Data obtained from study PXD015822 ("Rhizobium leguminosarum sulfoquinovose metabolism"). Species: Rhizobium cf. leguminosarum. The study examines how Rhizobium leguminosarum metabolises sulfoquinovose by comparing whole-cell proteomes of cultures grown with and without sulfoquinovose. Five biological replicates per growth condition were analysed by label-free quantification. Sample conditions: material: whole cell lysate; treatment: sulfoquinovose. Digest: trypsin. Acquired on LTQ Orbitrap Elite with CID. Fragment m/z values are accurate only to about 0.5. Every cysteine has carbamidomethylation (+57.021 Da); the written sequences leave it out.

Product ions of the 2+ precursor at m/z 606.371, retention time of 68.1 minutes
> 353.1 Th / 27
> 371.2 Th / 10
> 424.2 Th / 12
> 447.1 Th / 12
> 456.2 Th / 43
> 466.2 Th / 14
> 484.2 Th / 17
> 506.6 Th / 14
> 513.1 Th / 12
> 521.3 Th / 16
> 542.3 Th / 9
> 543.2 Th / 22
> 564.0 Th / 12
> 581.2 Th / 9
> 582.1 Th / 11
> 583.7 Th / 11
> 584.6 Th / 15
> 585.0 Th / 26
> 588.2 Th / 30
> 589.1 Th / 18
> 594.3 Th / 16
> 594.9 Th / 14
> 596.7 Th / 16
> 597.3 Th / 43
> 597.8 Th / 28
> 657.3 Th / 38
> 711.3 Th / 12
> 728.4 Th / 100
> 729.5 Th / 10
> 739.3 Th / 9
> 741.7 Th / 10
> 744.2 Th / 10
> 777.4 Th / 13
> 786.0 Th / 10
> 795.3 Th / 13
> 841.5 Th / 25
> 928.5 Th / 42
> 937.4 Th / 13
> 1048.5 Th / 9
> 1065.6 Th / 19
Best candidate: IGLSIANSPLVK (confidence 0.99)
PTMs: none
Molecular formula: C55H98N14O16
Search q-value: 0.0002
Order taken from the database: I1-G2, P9-V11
Assignments:
y4 456.2
y5 +S 543.2
y6 +N 657.3
y7 +A 728.4
y8 +I 841.5
y9 +S 928.5
y10²⁺ +L 521.3
b4 371.2
b5 +I 484.2
b11 1065.6
b4-H2O 353.1
b5-H2O 466.2
b8-NH3 739.3
b11-NH3 1048.5
p-H2O²⁺ 597.3
y7 13C 729.5